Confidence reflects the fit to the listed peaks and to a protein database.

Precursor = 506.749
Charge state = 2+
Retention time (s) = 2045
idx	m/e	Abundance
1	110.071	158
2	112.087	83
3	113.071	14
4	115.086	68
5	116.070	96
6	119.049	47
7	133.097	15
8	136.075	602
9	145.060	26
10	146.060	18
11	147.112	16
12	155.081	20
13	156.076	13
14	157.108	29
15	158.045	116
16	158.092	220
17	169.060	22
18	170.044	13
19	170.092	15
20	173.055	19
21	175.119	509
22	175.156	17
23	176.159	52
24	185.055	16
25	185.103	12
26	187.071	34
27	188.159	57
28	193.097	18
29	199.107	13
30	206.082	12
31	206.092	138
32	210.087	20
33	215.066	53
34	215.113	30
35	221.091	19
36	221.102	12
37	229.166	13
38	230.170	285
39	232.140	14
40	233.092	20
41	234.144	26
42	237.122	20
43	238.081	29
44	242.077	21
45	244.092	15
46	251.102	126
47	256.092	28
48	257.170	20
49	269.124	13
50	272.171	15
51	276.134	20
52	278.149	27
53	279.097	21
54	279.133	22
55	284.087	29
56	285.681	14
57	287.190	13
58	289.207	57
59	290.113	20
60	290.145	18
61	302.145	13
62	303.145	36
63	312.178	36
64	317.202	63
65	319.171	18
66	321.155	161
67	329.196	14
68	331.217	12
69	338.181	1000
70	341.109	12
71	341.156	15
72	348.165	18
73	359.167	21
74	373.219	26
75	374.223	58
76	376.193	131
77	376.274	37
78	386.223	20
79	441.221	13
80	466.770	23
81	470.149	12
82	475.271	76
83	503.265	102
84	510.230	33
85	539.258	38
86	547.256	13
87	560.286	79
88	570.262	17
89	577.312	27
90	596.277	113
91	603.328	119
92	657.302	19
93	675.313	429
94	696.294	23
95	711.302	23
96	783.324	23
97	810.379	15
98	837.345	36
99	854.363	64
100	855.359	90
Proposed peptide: [TMT6plex]-SGEGDYR (confidence 99%)
Mods: a TMT 6/10/11-plex tag on the N-terminus; Calculated monoisotopic mass: 1011.4824 Da; Cleavages seen: 6 of 6; Protein: Prolyl 4-hydroxylase subunit alpha-2 (P4HA2, O15460); Residues: 492-498; Organism: Homo sapiens; Observed mass: 1011.483 Da; Residues whose order the peaks leave open: none
Ion assignments:
m/z 112.087: imm R-NH3
m/z 136.075: imm Y
m/z 145.060: int GD-CO
m/z 157.108: y1-H2O
m/z 158.092: y1-NH3
m/z 169.060: int GE-H2O
m/z 173.055: int GD
m/z 175.119: y1
m/z 187.071: int GE
m/z 230.170: whole tag
m/z 244.092: int GEG
m/z 251.102: int DY-CO
m/z 279.097: int DY
m/z 289.207: a1
m/z 317.202: b1
m/z 321.155: y2-NH3
m/z 338.181: y2
m/z 374.223: b2
m/z 475.271: a3
m/z 503.265: b3
m/z 510.230: y4
m/z 560.286: b4
m/z 657.302: b5-H2O
m/z 675.313: b5
m/z 696.294: y6

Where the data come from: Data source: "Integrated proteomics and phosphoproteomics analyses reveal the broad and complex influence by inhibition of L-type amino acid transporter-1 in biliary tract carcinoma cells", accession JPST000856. Origin (species): Homo sapiens. Sample conditions: strain: KKU-100; material: biliary tract cancer cells; extract: whole proteome. Proteins were digested with trypsin. Analysis was carried out on Q Exactive.